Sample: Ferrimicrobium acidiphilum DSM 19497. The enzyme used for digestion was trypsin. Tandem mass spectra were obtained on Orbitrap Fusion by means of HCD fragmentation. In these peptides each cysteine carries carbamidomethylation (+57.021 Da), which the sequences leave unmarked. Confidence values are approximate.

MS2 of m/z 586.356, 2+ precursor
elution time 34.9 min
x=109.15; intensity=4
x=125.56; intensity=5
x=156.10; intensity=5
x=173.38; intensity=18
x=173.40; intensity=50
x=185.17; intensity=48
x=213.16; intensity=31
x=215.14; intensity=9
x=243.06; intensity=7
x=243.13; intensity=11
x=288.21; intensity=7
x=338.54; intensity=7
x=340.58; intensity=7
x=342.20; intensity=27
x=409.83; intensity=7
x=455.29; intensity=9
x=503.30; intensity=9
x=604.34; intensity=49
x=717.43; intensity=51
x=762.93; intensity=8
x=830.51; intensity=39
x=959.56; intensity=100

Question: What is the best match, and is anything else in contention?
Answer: VIEILTSQIR, 99%

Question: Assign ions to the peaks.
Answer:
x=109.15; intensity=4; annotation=unknown
x=125.56; intensity=5; annotation=unknown
x=156.10; intensity=5; annotation=unknown
x=173.38; intensity=18; annotation=unknown
x=173.40; intensity=50; annotation=unknown
x=185.17; intensity=48; annotation=a2
x=213.16; intensity=31; annotation=b2
x=215.14; intensity=9; annotation=internal LT
x=243.06; intensity=7; annotation=unknown
x=243.13; intensity=11; annotation=internal IE
x=288.21; intensity=7; annotation=y2
x=338.54; intensity=7; annotation=unknown
x=340.58; intensity=7; annotation=unknown
x=342.20; intensity=27; annotation=b3
x=409.83; intensity=7; annotation=unknown
x=455.29; intensity=9; annotation=b4
x=503.30; intensity=9; annotation=y4
x=604.34; intensity=49; annotation=y5
x=717.43; intensity=51; annotation=y6
x=762.93; intensity=8; annotation=unknown
x=830.51; intensity=39; annotation=y7
x=959.56; intensity=100; annotation=y8

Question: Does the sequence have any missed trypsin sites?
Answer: None were missed.

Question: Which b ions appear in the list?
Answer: b2, b3 and b4.